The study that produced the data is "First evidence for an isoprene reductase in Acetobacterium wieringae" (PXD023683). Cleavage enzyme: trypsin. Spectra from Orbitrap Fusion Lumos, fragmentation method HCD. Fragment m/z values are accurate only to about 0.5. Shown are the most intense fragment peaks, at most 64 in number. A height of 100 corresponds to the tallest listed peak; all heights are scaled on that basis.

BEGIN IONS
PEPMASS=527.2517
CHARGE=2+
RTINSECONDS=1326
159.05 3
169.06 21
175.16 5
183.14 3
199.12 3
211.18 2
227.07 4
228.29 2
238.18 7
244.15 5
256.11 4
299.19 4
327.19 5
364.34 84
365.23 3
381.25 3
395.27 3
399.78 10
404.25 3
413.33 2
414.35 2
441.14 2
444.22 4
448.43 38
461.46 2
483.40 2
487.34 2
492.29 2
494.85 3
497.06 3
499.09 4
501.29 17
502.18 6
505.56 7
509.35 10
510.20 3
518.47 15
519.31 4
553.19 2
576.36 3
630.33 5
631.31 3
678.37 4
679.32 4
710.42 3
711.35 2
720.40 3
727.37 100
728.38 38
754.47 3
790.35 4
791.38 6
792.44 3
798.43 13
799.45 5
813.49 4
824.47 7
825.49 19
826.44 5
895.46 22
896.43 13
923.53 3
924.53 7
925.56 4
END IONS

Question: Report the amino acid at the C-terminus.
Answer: The residue is arginine (R).

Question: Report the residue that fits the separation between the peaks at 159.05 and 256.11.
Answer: Gap 97.06: proline (P), residue mass 97.05.

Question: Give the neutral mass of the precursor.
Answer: Multiplying (m/z − 1.00728) by 2 gives a neutral mass of 1052.489 Da.

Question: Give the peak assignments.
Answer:
- 175.16: y1+
- 444.22: y4+
- 501.29: y5+
- 630.33: y6+
- 727.37: y7+
- 364.34: y7++
- 798.43: y8+
- 399.78: y8++
- 895.46: y9+
- 448.43: y9++
- 159.05: b2+
- 256.11: b3+
- 327.19: b4+
- 710.42: y7-NH3+
- 238.18: b3-H2O+
- 299.19: a4+
- 518.47: precursor-H2O++
- 502.18: y5+ isotope
- 631.31: y6+ isotope
- 728.38: y7+ isotope
- 799.45: y8+ isotope
- 896.43: y9+ isotope

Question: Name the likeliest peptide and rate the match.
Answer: GTPAPEGPGDR
How sure: almost certain, 99%